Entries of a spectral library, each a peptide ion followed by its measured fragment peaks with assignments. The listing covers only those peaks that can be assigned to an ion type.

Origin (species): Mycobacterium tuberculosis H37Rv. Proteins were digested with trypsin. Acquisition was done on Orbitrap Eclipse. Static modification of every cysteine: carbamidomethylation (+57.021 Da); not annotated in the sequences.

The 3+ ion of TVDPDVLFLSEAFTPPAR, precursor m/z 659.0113
120.081; 0.67 imm(F)
173.128; 0.99 a2
175.119; 0.20 y1
183.115; 0.11 b2-18
201.124; 0.47 b2
220.634; 0.19 y4^2
262.155; 0.14 y5-18^2
312.157; 0.27 int VDP
316.150; 0.31 b3
423.235; 0.22 y4-17
440.262; 1.00 y4
541.309; 0.41 y5
572.309; 0.20 int PDVLF
688.380; 0.66 y6
740.390; 0.18 b7
759.416; 0.44 y7
869.452; 0.18 b8-18
887.446; 0.17 b8
957.481; 0.15 y9-18
975.495; 0.28 y9
Confidence: 99%

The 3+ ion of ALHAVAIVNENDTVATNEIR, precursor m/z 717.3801
110.071; 0.09 imm(H)
157.133; 0.04 a2
173.129; 0.05 int TV-28
175.119; 0.16 y1
185.129; 0.04 b2
198.086; 0.04 int TN-18
201.123; 0.05 int TV
214.119; 0.07 int VN
216.098; 0.05 int TN
242.151; 0.06 int AVA
244.094; 0.05 int NE
271.176; 0.05 y2-17
288.204; 0.14 y2
308.171; 0.04 int HAV
322.188; 0.13 b3
393.226; 0.19 b4
416.181; 0.05 int ATNE
492.293; 0.27 b5
509.789; 0.06 b10^2
531.295; 0.12 y4
563.331; 0.40 b6
632.338; 0.36 y5
648.420; 0.07 a7
676.415; 0.43 b7
703.375; 1.00 y6
775.485; 0.19 b8
785.423; 0.05 y7-17
802.444; 0.39 y7
889.522; 0.07 b9
903.489; 0.30 y8
1132.555; 0.11 y10
Confidence: 99%

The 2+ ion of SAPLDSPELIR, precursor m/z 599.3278
131.081; 0.12 a2
159.076; 0.07 b2
175.119; 0.15 y1
183.149; 0.59 int PL-28
211.144; 0.24 int PL
256.130; 0.06 b3
288.202; 0.04 y2
326.171; 0.29 int PLD
413.204; 0.13 int PLDS
511.289; 0.06 y9-18^2
511.790; 0.06 y9-18^2 13C
520.294; 0.59 y9^2
627.383; 0.35 y5
714.416; 0.54 y6
811.434; 0.04 y7-18
812.422; 0.04 y7-17
829.443; 1.00 y7
942.524; 0.43 y8
1039.582; 0.17 y9
Confidence: 99%

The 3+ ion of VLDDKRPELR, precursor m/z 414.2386
157.108; 0.05 y1-18
158.092; 0.09 y1-17
175.119; 0.45 y1
185.164; 0.24 a2
271.178; 0.04 y2-17
277.646; 0.05 b5-17^2
288.203; 0.47 y2
335.704; 0.05 y5^2
391.240; 0.11 y6-17^2
399.751; 1.00 y6^2
448.749; 0.05 y7-17^2
457.264; 0.19 y7^2
506.265; 0.07 y8-17^2
511.298; 0.13 int KRPE
514.298; 0.30 y4
514.778; 0.41 y8^2
562.806; 0.08 y9-17^2
653.376; 0.06 y5-17
Confidence: 99%